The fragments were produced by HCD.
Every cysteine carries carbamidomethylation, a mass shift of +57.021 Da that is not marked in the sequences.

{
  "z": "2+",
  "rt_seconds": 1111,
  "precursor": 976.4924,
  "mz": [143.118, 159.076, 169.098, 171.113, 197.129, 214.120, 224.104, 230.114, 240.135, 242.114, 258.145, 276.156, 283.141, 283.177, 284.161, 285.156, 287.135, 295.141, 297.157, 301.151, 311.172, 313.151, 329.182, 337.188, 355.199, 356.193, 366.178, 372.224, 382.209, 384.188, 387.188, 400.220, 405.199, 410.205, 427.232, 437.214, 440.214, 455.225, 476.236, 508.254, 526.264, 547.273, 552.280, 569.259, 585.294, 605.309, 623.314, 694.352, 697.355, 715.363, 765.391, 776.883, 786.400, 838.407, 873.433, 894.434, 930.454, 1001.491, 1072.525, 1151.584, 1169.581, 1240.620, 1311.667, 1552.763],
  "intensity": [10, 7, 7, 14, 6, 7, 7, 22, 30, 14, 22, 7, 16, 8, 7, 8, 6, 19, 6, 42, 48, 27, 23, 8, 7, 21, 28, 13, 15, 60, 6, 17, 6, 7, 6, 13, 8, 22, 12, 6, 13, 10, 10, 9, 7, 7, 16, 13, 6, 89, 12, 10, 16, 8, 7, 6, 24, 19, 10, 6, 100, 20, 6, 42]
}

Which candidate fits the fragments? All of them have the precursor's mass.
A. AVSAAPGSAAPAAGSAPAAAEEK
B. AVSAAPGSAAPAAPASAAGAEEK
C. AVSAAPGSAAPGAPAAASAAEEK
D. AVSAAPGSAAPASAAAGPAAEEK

Answer: A
In terms of matched b and y ions, the counts are 20 for A, 16 for B, 16 for C and 16 for D.

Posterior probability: 99%
Ion assignments: 276.156 y2+; 405.199 y3+; 476.236 y4+; 547.273 y5+; 715.363 y7+; 786.400 y8+; 873.433 y9+; 930.454 y10+; 1001.491 y11+; 1072.525 y12+; 1169.581 y13+; 585.294 y13++; 1240.620 y14+; 1311.667 y15+; 1552.763 y18+; 776.883 y18++; 171.113 b2+; 258.145 b3+; 329.182 b4+; 400.220 b5+; 387.188 y3-H2O+; 697.355 y7-H2O+; 240.135 b3-H2O+; 311.172 b4-H2O+; 382.209 b5-H2O+; 623.314 b8-H2O+; 694.352 b9-H2O+; 765.391 b10-H2O+; 143.118 a2+; 372.224 a5+; 159.076 SA internal; 169.098 AP internal; 214.120 AAA internal; 224.104 PGS-H2O internal; 230.114 SAA internal; 242.114 PGS internal; 287.135 GSAA internal; 297.157 AAPG internal; 313.151 APGS internal; 384.188 PGSAA internal; 440.214 PAAAE internal; 455.225 PAAGSA internal; 569.259 PAAAEE internal